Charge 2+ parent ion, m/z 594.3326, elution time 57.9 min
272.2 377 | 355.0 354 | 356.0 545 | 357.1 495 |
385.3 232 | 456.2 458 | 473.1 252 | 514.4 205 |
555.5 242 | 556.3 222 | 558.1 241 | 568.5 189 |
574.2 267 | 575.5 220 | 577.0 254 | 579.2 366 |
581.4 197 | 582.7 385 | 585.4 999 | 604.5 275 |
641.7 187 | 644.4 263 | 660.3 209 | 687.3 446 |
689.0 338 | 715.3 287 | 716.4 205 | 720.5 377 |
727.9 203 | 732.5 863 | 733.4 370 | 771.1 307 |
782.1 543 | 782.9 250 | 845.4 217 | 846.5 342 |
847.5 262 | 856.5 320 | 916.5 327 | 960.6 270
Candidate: INEVFAEIPR - confident
Modified residues: none
Molecular formula: C54H86N14O16
Monoisotopic mass: 1186.6346 Da
Precursor error: +13.5 ppm
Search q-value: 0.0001
Observed mass: 1186.651 Da
Order not fixed by the main ion series: I1-N2, E3-V4, F5-A6, P9-R10
Matched peaks: 272.2 -> y_2, 385.3 -> y_3, 456.2 -> b_4, 514.4 -> y_4, 732.5 -> y_6, 733.4 -> y_6 iso1, 916.5 -> b_8, 960.6 -> y_8

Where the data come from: Sample details: organism: Azotobacter chroococcum; strain: NCIMB 8003; material: cells. Digested with trypsin. Data were collected with CID fragmentation on Orbitrap Fusion. Fragments were measured at unit resolution, so match them within 0.5 m/z.